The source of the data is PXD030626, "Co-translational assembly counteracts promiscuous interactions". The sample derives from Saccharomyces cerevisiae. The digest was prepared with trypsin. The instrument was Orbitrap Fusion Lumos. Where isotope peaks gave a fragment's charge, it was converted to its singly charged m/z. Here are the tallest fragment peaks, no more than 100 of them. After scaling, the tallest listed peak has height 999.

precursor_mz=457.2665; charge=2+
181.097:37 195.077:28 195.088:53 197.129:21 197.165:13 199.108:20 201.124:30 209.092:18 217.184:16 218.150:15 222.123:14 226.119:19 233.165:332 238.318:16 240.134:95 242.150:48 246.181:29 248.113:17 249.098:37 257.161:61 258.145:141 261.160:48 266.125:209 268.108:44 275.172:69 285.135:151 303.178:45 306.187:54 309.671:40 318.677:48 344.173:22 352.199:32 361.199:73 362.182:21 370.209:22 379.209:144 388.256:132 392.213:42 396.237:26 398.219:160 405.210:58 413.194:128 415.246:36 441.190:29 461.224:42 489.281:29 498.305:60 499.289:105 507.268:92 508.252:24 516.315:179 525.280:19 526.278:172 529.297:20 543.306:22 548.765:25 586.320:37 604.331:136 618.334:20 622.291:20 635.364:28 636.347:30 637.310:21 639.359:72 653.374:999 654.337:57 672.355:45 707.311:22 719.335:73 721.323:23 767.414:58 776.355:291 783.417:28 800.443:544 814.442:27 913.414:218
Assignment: IFHQLQK
Conf.: 99%
Error: +0.3 ppm
Explained intensity: 65%
Backbone bonds with an ion: 6 of 6
Protein match: RNA polymerase II nuclear localization protein IWR1 (IWR1, Q07532)
Organism: Saccharomyces cerevisiae
Observed mass: 912.518 Da
Stretches of unproven order: none
Fragment ions:
mz,ion
653.374,y5
800.443,y6
233.165,a2
266.125,int. HQ
516.315,y4
526.278,b4
398.219,b3
285.135,int. FH
379.209,int. HQL
258.145,y2-NH3
388.256,y3
413.194,int. FHQ
499.289,y4-NH3
507.268,int. HQLQ
639.359,b5
275.172,y2
257.161,y2-H2O
498.305,y4-H2O
767.414,b6
242.150,int. QL
318.677,y5-NH3++
261.160,b2
392.213,y6-NH3++
636.347,y5-NH3
783.417,y6-NH3
370.209,int. QLQ